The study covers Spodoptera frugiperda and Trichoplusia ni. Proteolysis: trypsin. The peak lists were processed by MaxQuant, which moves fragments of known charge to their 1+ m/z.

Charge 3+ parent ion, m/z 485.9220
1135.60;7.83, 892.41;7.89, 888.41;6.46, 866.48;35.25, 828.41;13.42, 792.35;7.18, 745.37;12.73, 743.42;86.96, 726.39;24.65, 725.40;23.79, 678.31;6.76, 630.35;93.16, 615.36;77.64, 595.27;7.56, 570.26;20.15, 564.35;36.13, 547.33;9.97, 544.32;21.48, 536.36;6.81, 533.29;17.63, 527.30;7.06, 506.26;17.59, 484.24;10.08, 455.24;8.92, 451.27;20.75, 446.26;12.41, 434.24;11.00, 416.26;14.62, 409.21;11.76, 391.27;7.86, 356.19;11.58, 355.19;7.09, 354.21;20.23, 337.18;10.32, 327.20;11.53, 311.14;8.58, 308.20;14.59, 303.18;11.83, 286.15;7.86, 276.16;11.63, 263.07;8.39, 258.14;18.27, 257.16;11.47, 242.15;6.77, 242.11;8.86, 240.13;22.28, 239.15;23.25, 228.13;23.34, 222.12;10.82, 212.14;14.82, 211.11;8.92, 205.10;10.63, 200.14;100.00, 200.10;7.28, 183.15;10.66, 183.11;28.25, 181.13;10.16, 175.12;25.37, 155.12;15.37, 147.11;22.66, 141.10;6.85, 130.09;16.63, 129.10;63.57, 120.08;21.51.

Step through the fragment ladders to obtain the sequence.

Neutral precursor mass: 1454.744 Da, from m/z 485.9220 at charge 3+.

y ladder from the C-terminus, baseline water + proton = 19.018:
y1 147.11: +128.09 = K
y2 276.16: +129.05 = E
y4 446.26: +170.10 = perhaps A + V, or G + L/I (order unknown)
y5 533.29: +87.03 = S
y6 630.35: +97.06 = P
y7 745.37: +115.02 = D
y8 892.41: +147.04 = M(+15.99)
Remainder from the last y ion to MH+: 563.34 = an open gap

b series, reading in from the N-terminus, initial value a proton (1.007):
b2 257.16: +256.15 = perhaps K + Q (order unknown)
b3 354.21: +97.05 = P
b4 451.27: +97.06 = P
b5 564.35: +113.08 = L/I

What the steps support is (256.15 Da)PPLM[+15.9949]DPS(170.10 Da)EK; they leave the rest open. Each L may be isoleucine.

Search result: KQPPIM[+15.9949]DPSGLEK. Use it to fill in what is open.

256.15: KQ, 256.154 by calculation
170.10: GL, 170.106 by calculation
The whole peptide comes to 1454.744 Da, against 1454.744 measured.

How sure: 99%
What each peak is: 120.08 (b2-18^2); 129.10 (y1-18); 130.09 (y1-17); 147.11 (y1); 239.15 (b2-18); 240.13 (b2-17); 242.11 (int(PSG)); 257.16 (b2); 258.14 (y2-18); 276.16 (y2); 308.20 (int(PPI)); 337.18 (b3-17); 354.21 (b3); 356.19 (b6^2); 434.24 (b4-17); 446.26 (y4); 451.27 (b4); 484.24 (int(PSGLE)); 533.29 (y5); 536.36 (a5); 547.33 (b5-17); 564.35 (b5); 570.26 (int(PPIM[+15.9949]D)); 630.35 (y6); 745.37 (y7); 828.41 (y8-64); 892.41 (y8); 1135.60 (y11-64)